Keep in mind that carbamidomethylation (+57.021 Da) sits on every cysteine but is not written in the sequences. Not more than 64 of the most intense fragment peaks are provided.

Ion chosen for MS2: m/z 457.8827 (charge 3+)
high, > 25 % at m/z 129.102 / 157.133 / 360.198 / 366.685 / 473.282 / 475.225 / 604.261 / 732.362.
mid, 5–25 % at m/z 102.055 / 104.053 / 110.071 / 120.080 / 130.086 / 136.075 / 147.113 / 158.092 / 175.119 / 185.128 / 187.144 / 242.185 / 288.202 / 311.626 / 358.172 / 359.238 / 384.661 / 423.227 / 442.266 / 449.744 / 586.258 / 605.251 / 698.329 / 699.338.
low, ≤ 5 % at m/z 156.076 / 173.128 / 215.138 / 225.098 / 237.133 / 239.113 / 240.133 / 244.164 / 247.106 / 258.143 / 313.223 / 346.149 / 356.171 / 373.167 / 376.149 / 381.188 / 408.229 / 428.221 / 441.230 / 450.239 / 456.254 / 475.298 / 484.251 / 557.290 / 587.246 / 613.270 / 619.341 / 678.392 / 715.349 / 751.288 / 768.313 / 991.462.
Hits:
* KN(deam)HEEEMNALR, 98%
Mods: deamidation on N2
Molecular formula: C55H90N18O21S
Calculated mass: 1370.6249 Da
Backbone bonds with an ion: 6 of 10
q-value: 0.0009
Order not fixed by the main ion series: K1-H3
Matched peaks: 473.282 is y4, 175.119 is y1, 110.071 is immonium H, 359.238 is y3, 102.055 is immonium E, 104.053 is immonium M, 288.202 is y2, 311.626 is b5-NH3^2+, 384.661 is b6^2+, 158.092 is y1-NH3, 715.349 is y6-H2O, 376.149 is b6-NH3^2+, 768.313 is b6, 456.254 is y4-NH3, 381.188 is b3, 247.106 is b4-NH3^2+, 751.288 is b6-NH3, 613.270 is y10-H2O^2+

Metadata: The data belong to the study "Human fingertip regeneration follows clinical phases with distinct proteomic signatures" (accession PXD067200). This sample is of Homo sapiens origin. The sample: material: wound fluid; clinical group: fingertip amputation wound; treatment: silicone finger cap. The enzyme used for digestion was trypsin. Run on Q Exactive HF.